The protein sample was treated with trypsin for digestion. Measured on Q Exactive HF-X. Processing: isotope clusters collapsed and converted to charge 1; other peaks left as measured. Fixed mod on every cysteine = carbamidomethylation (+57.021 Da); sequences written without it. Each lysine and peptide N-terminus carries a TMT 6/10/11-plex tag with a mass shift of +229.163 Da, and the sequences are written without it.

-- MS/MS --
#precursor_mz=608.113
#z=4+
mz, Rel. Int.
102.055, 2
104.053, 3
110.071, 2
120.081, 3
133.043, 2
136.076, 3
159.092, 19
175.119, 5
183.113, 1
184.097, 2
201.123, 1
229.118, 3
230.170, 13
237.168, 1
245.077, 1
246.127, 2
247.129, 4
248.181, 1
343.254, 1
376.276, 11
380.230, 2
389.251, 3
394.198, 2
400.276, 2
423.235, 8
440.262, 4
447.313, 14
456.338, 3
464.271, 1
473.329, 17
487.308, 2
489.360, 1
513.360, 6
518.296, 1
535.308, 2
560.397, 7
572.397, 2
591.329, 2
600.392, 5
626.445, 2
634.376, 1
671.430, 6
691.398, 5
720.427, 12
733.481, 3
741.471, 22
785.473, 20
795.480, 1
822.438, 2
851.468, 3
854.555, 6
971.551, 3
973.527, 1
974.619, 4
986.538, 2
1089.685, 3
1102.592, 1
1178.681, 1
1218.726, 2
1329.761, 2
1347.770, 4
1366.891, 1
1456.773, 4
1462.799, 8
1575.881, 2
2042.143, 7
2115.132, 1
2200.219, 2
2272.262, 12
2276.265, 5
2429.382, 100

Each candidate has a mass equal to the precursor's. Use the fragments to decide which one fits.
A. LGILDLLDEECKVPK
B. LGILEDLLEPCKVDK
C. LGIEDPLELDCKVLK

Answer: A (LGILDLLDEECKVPK). The number of matched b and y ions is 15 for A, 5 for B and 5 for C.

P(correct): 0.99
Peak annotations: imm(E) at 102.055, imm(C(cam)) at 133.043, whole tag at 230.170, y2^2 at 237.168, b1 at 343.254, y1 at 376.276, b2 at 400.276, y2 at 473.329, b3 at 513.360, y3 at 572.397, b4 at 626.445, b5 at 741.471, b6 at 854.555, y5 at 1089.685, y6 at 1218.726, y7-H2O at 1329.761, y7 at 1347.770, y8 at 1462.799, y9 at 1575.881